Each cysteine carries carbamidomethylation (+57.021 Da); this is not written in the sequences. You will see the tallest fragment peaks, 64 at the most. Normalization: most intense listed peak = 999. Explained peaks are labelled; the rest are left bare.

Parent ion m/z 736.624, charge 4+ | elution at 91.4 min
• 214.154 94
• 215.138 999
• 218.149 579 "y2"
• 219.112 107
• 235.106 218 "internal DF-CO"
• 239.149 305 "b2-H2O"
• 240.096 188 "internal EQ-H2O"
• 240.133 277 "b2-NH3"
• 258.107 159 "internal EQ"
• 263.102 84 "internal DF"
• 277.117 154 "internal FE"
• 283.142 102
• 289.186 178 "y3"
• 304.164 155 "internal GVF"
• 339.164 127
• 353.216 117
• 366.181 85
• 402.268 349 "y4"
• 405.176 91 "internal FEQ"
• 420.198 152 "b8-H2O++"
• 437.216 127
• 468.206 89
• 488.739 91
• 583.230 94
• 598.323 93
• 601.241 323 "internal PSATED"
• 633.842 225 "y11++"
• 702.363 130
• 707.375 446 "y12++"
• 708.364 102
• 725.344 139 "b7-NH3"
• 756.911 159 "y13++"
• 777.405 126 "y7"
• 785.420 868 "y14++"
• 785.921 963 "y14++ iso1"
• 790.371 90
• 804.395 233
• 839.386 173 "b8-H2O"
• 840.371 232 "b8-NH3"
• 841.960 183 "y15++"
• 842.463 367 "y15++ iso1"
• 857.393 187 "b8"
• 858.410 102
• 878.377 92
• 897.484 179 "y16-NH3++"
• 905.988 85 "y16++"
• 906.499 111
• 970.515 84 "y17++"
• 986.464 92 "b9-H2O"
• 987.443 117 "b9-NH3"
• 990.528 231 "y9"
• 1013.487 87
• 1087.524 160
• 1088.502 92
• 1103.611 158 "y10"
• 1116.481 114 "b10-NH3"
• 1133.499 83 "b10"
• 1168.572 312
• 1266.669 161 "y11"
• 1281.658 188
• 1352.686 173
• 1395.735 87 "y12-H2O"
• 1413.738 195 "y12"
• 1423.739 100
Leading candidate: QKPSATEDFEQLGVFYLGRPYDLAAK
Confidence: confident, 99%
Modified residues: none | Elemental formula: C135H203N33O41 | Intensity explained: 68% | Bond coverage: 14 of 25 | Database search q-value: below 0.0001 | Neutral mass: 2942.467 Da

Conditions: Species sampled: Nitrospira moscoviensis. Proteins were subjected to digestion with trypsin. What were the spectra measured on? Q Exactive.